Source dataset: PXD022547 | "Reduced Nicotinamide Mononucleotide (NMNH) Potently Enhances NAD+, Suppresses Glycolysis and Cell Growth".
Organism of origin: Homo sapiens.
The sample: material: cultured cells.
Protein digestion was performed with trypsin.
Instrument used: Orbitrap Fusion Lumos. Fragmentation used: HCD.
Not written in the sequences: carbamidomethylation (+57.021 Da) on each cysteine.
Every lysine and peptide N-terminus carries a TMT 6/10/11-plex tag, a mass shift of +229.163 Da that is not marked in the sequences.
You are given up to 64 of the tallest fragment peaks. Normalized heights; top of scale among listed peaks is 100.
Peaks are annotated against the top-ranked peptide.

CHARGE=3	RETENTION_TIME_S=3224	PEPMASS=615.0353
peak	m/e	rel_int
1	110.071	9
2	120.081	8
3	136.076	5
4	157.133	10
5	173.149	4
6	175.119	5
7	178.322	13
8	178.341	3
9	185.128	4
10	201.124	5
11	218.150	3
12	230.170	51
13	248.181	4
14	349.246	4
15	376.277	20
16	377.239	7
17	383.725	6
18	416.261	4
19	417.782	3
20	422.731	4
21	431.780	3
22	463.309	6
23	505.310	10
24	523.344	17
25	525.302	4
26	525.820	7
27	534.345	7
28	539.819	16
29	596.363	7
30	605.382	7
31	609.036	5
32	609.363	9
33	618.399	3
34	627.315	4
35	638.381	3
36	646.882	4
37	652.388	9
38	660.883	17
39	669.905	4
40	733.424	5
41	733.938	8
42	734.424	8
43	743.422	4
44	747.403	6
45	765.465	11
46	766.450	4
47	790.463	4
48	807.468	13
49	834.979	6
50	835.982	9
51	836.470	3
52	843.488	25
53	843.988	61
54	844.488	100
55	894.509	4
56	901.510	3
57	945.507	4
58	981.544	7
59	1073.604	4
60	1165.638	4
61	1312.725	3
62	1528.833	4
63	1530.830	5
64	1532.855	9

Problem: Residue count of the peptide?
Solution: 9 residues long.

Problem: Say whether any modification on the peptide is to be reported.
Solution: No modifications to list.

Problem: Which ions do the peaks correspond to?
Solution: 376.277 = y1, 523.344 = y2, 652.388 = y3, 765.465 = y4, 894.509 = y5, 981.544 = y6, 669.905 = y7 2+, 733.938 = y8 2+, 377.239 = b1, 431.780 = b3 2+, 539.819 = b5 2+, 596.363 = b6 2+, 660.883 = b7 2+, 734.424 = b8 2+, 349.246 = a1, 609.036 = precursor-H2O 3+, 609.363 = precursor-NH3 3+, 120.081 = Imm-F, 230.170 = intact tag

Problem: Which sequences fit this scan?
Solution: FQKSELEFK
Reliability: very high